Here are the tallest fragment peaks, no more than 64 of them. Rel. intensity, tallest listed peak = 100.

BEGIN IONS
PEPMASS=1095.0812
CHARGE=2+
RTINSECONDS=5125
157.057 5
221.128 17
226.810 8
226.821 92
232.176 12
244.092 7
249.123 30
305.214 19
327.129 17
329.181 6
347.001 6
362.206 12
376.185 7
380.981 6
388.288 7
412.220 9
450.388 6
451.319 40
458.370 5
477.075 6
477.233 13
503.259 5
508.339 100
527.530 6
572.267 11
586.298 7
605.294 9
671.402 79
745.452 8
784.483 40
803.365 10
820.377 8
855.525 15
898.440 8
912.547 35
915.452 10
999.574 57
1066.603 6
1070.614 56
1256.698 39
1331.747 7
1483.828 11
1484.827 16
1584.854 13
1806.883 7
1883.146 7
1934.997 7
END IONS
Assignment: TFLDQTGGLWASGALYGK[TMTpro]
Chance of being right: 99%
Error: -0.5 ppm; Intensity explained: 70%; Cleavages seen: 15 of 17; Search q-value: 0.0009; Order not shown by the fragments: T1-F2
Peaks accounted for: 221.128 a2 | 244.092 DQ internal | 249.123 b2 | 305.214 cleaved tag | 329.181 TGGL internal | 362.206 b3 | 376.185 FLD internal | 451.319 y1 | 477.233 b4 | 508.339 y2 | 605.294 b5 | 671.402 y3 | 784.483 y4 | 820.377 b8 | 855.525 y5 | 912.547 y6 | 915.452 b9-H2O | 999.574 y7 | 1070.614 y8 | 1256.698 y9 | 1483.828 y12 | 1484.827 y12 isotope | 1584.854 y13

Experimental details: The digest was prepared with trypsin. Instrument for these spectra: Orbitrap Fusion Lumos.